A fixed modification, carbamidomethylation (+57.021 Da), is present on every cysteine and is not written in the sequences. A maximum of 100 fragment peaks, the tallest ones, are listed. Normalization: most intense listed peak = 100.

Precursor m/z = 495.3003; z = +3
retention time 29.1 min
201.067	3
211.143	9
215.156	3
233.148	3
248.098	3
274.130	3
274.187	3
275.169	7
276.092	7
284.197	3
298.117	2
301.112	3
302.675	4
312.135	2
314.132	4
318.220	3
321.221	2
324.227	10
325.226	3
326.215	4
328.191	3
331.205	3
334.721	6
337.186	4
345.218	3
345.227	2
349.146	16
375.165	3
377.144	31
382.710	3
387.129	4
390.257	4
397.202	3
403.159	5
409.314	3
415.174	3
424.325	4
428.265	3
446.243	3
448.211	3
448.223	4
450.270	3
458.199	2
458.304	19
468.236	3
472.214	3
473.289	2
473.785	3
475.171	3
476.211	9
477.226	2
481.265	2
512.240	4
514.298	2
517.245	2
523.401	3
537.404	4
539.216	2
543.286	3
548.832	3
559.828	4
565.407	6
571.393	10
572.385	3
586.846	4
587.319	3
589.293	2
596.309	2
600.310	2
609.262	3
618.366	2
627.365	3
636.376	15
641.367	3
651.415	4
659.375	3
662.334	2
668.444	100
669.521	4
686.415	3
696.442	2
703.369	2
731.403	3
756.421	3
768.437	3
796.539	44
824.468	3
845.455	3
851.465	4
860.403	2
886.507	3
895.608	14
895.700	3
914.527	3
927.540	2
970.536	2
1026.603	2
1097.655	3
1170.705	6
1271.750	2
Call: LVTGW(+31.99)VKPIIIGR
How sure: 0.85
Lower-ranked matches: anything else, probability 0.15
Modifications: dioxidation on W5; Precursor mass error: -8.9 ppm; Explained intensity: 56%; Backbone bonds with an ion: 8 of 12; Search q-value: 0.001; Protein match: Isocitrate dehydrogenase [NADP] cytoplasmic (Idh1, O88844); Residues: 120-132; Protein's organism: Mus musculus; Measured neutral mass: 1482.879 Da
Peak annotations:
y3 345.227
y4 458.304
y5 571.393
y6 668.444
y6^2 334.721
y7 796.539
y8 895.608
y10 1170.705
y11 1271.750
y11^2 636.376
b5 589.293
b9 1026.603
y6-17 651.415
y6-17^2 326.215
y7-17^2 390.257
y9-17^2 548.832
y11-18^2 627.365
b11-17^2 618.366
internal-PI 211.143
internal-IIG 284.197
internal-PII 324.227
internal-VKP 325.226
internal-GW(+31.99)V 375.165
internal-TGW(+31.99) 377.144
internal-W(+31.99)VK 446.243
internal-VTGW(+31.99) 476.211

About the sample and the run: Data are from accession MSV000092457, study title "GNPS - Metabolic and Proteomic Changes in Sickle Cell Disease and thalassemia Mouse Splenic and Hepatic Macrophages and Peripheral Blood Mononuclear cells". In terms of species, the sample is from Mus musculus. Experimental condition: material: spleen macrophages; health: beta-thalassemia; genotype: Hbbth3/+ (heterozygous beta1/beta2 globin deletion). Digestion: trypsin. Measurements were performed with timsTOF Pro 2 as the instrument.